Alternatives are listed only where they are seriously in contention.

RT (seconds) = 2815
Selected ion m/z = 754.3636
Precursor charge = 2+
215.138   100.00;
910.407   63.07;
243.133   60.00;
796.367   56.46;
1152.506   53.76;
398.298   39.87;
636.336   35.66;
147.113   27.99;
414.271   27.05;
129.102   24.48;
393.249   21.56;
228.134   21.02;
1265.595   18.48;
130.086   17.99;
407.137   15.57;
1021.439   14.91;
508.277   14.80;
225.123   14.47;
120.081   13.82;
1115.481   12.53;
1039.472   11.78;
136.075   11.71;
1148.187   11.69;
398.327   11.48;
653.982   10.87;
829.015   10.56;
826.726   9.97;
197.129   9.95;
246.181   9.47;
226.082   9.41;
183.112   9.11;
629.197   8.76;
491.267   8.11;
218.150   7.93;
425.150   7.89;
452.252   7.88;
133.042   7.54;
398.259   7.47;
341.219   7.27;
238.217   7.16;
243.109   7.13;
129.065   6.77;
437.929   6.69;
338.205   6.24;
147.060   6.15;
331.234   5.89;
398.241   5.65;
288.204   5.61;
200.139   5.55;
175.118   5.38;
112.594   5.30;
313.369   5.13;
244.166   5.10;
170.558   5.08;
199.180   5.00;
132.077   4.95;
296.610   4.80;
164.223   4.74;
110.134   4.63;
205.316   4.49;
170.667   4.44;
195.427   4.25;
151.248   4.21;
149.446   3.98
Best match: ELLNQNC(cam)GADFVK
Estimated probability: 0.99
PTMs: carbamidomethylation on C7
Elemental formula: C64H102N18O22S
Calculated mass: 1506.7137 Da
Precursor error: -0.7 ppm
Intensity explained: 65%
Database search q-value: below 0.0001
Neutral mass: 1506.713 Da
Stretches of unproven order: E1-L2, N4-Q5, G8-A9
Peak annotations: 120.08 (imm. F), 129.07 (GA internal), 129.10 (y1-18), 130.09 (y1-17), 133.04 (imm. C(cam)), 147.11 (y1), 200.14 (LN-28 internal), 215.14 (a2), 225.12 (b2-18), 228.13 (LN internal), 243.11 (NQ internal), 243.13 (b2), 246.18 (y2), 338.21 (b3-18), 341.22 (LLN internal), 393.25 (y3), 452.25 (b4-18), 508.28 (y4), 636.34 (y6), 796.37 (y7), 910.41 (y8), 1021.44 (y9-17), 1115.48 (b10), 1152.51 (y10), 1265.60 (y11)

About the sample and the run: Organism: Schistosoma mansoni. Digestion protease: trypsin. Instrument of acquisition: Q Exactive HF.